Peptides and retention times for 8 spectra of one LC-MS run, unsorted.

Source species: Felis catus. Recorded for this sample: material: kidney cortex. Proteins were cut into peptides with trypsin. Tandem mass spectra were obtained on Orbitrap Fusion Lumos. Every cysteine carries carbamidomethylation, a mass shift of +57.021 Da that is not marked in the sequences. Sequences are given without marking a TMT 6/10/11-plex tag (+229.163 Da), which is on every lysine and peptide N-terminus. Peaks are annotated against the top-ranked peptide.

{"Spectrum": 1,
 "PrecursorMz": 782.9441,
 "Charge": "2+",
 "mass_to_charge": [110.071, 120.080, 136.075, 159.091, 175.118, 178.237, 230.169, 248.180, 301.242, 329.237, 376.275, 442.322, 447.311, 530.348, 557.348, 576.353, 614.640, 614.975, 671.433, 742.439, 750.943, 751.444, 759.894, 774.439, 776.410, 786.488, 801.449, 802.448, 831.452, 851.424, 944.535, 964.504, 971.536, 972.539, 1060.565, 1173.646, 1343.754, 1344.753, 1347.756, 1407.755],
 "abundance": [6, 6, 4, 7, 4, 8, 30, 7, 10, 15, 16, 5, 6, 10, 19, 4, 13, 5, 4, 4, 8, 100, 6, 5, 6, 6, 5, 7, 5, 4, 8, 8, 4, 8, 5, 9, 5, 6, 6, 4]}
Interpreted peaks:
* 376.28 = y1 +K
* 447.31 = y2 +A
* 329.24 = b1 +V
* 442.32 = b2 +I
* 557.35 = b3 +D
* 971.54 = b6 +LWD
* 530.35 = y3-CH4SO
* 831.45 = y5-CH4SO
* 944.54 = y6-CH4SO
* 301.24 = a1
* 750.94 = precursor-CH4SO++
* 159.09 = imm(W)
* 230.17 = whole tag
Proposed sequence: VIDLWDM[+15.9949]AK (99%)
Eluted at 137.9 min

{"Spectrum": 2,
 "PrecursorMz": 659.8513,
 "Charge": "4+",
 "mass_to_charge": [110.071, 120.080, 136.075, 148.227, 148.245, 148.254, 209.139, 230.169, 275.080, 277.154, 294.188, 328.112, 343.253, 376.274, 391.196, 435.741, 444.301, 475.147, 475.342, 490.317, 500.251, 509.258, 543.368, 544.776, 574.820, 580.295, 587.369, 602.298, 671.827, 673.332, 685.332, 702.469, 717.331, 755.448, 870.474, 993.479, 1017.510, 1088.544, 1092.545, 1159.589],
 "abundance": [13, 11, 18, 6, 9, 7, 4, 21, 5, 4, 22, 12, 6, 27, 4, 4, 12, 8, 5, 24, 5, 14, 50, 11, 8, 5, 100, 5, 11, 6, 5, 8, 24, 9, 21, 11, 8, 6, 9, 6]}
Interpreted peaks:
* 376.27 = y1 +K
* 490.32 = y2 +N
* 587.37 = y3 +P
* 294.19 = y3++
* 343.25 = b1 +L
* 444.30 = b2 +T
* 543.37 = b3 +V
* 755.45 = b5 +PD
* 870.47 = b6 +D
* 1017.51 = b7 +M[+15.9949]
* 1088.54 = b8 +A
* 1159.59 = b9 +A
* 275.08 = internal NC
* 277.15 = internal IY
* 328.11 = internal PDD
* 391.20 = internal YLN
* 475.15 = internal PDDM[+15.9949]
* 136.08 = imm(Y)
* 230.17 = whole tag
Proposed sequence: LTVPDDM[+15.9949]AANCIYLNIPNK (99%)
Eluted at 142.1 min

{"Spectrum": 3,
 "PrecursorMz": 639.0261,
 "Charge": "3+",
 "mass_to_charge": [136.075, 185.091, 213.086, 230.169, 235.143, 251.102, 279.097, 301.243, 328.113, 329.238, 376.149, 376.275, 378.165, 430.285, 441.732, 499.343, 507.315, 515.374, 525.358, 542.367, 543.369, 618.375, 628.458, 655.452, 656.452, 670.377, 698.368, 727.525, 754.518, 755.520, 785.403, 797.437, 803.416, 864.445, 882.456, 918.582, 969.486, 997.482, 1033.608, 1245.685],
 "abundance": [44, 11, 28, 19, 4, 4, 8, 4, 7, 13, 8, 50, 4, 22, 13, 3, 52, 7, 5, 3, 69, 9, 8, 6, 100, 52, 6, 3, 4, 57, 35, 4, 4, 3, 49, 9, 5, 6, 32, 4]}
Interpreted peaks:
* 376.28 = y1 +K
* 507.32 = y2 +M
* 670.38 = y3 +Y
* 785.40 = y4 +D
* 882.46 = y5 +P
* 441.73 = y5++
* 997.48 = y6 +D
* 329.24 = b1 +V
* 430.29 = b2 +T
* 543.37 = b3 +L
* 656.45 = b4 +I
* 755.52 = b5 +V
* 918.58 = b6 +Y
* 1033.61 = b7 +D
* 1245.69 = b9 +PD
* 864.45 = y5-H2O
* 525.36 = b3-H2O
* 301.24 = a1
* 515.37 = a3
* 628.46 = a4
* 727.53 = a5
* 185.09 = internal DP-CO
* 213.09 = internal DP
* 251.10 = internal YD-CO
* 279.10 = internal YD
* 328.11 = internal DPD
* 376.15 = internal YDP
* 378.17 = internal VYD
* 136.08 = imm(Y)
* 230.17 = whole tag
Proposed sequence: VTLIVYDPDYMK (99%)
Eluted at 144.8 min

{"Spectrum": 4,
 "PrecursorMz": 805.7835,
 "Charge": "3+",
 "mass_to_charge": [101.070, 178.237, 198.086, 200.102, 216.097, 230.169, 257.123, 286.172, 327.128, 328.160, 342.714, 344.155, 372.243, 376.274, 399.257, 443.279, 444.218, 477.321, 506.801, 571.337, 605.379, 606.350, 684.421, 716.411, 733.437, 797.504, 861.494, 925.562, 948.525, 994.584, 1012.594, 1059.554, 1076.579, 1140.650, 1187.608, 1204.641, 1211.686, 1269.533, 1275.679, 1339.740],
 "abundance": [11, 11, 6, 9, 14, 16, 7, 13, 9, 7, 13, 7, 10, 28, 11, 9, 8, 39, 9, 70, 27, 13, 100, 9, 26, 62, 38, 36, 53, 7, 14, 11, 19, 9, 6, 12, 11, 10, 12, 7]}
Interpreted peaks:
* 376.27 = y1 +K
* 477.32 = y2 +T
* 605.38 = y3 +Q
* 733.44 = y4 +Q
* 861.49 = y6 +GA
* 948.53 = y7 +S
* 1076.58 = y8 +Q
* 1204.64 = y9 +Q
* 1275.68 = y10 +A
* 372.24 = b2 +AA
* 443.28 = b3 +A
* 571.34 = b4 +Q
* 684.42 = b5 +L
* 797.50 = b6 +L
* 925.56 = b7 +Q
* 1012.59 = b8 +S
* 1140.65 = b9 +Q
* 1211.69 = b10 +A
* 1339.74 = b11 +Q
* 716.41 = y4-NH3
* 1059.55 = y8-NH3
* 1187.61 = y9-NH3
* 994.58 = b8-H2O
* 198.09 = internal QS-H2O
* 200.10 = internal AQ
* 216.10 = internal QS
* 257.12 = internal QQ
* 328.16 = internal QAQ
* 344.16 = internal QSQ
* 101.07 = imm(Q)
* 230.17 = whole tag
Proposed sequence: AAAQLLQSQAQQSGAQQTK (99%)
Eluted at 67.7 min

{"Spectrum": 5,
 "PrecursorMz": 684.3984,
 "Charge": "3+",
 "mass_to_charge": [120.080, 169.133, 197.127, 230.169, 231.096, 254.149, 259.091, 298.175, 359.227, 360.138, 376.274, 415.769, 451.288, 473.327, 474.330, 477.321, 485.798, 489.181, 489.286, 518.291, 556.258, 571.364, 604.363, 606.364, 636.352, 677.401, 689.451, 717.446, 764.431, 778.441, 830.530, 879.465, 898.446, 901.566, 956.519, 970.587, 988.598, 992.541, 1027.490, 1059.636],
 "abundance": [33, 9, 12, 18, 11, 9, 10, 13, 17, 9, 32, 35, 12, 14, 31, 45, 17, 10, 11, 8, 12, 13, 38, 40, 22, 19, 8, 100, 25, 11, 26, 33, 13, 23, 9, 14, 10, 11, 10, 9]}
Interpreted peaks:
* 376.27 = y1 +K
* 477.32 = y2 +T
* 606.36 = y3 +E
* 677.40 = y4 +A
* 764.43 = y5 +S
* 879.47 = y6 +D
* 992.54 = y7 +L
* 604.36 = b3 +FIN
* 717.45 = b4 +L
* 830.53 = b5 +L
* 901.57 = b6 +A
* 988.60 = b7 +S
* 1059.64 = b8 +A
* 970.59 = b7-H2O
* 689.45 = a4
* 231.10 = internal ET
* 120.08 = imm(F)
* 230.17 = whole tag
Proposed sequence: FINLLASALDSAETK (99%)
Eluted at 160.1 min

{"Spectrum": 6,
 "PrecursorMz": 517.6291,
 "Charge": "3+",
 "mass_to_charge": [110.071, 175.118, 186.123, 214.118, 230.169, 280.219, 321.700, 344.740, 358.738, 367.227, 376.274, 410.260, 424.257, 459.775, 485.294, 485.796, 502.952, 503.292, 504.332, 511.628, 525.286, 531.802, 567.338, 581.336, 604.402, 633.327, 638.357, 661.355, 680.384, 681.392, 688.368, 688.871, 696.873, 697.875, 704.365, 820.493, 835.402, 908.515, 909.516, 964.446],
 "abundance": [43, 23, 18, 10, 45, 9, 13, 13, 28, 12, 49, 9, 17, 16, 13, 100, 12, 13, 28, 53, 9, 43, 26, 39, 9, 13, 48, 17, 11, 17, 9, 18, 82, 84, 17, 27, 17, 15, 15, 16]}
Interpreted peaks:
* 175.12 = y1 +R
* 633.33 = y6
* 704.37 = y7 +A
* 835.40 = y8 +M
* 964.45 = y9 +E
* 358.74 = b2++ +KE
* 424.26 = b3++ +M
* 459.78 = b4++ +A
* 503.29 = b5++ +S
* 531.80 = b6++ +G
* 581.34 = b7++ +V
* 638.36 = b8++ +N
* 511.63 = precursor-H2O+++
* 230.17 = whole tag
Proposed sequence: KEMASGVNTR (99%)
Eluted at 23.4 min

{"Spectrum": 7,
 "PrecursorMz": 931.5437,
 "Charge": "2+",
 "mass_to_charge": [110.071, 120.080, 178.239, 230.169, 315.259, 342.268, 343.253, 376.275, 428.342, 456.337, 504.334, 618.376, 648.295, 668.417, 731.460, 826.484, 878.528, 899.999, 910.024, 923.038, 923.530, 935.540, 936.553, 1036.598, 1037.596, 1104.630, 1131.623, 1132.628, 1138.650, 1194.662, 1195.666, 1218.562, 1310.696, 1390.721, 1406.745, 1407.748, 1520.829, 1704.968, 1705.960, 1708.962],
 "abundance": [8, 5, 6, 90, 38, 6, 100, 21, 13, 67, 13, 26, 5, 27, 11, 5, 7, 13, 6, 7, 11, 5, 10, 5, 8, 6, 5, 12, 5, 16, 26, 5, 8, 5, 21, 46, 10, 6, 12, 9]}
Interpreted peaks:
* 376.28 = y1 +K
* 504.33 = y2 +Q
* 618.38 = y3 +N
* 731.46 = y4 +I
* 878.53 = y5 +F
* 1036.60 = y7 +TG
* 1194.66 = y9 +GT
* 1406.75 = y11 +PD
* 343.25 = b1 +L
* 456.34 = b2 +L
* 668.42 = b4 +PD
* 826.48 = b6 +GT
* 1131.62 = b9 +TGF
* 315.26 = a1
* 428.34 = a2
* 120.08 = imm(F)
* 230.17 = whole tag
Proposed sequence: LLPDGTTGFINQK (99%)
Eluted at 128.5 min

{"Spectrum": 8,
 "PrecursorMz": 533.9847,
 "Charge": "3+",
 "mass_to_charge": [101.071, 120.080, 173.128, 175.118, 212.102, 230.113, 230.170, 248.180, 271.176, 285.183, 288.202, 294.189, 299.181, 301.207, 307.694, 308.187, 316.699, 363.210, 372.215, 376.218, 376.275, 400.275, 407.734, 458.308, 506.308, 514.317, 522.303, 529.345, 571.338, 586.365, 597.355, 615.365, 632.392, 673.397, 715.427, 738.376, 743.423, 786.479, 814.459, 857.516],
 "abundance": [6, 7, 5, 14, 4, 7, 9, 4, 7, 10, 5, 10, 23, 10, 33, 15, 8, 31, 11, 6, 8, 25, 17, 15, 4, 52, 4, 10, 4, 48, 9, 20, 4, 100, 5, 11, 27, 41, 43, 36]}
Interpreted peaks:
* 175.12 = y1 +R
* 288.20 = y2 +L
* 458.31 = y4 +GI
* 529.35 = y5 +A
* 586.37 = y6 +G
* 673.40 = y7 +S
* 786.48 = y8 +L
* 857.52 = y9 +A
* 301.21 = b1 +A
* 400.28 = b2 +V
* 514.32 = b3 +N
* 615.37 = b4 +T
* 743.42 = b5 +Q
* 814.46 = b6 +A
* 271.18 = y2-NH3
* 597.36 = b4-H2O
* 715.43 = a5
* 212.10 = internal TQ-H2O
* 230.11 = internal TQ
* 101.07 = imm(Q)
* 230.17 = whole tag
Proposed sequence: AVNTQALSGAGILR (99%)
Eluted at 100.3 min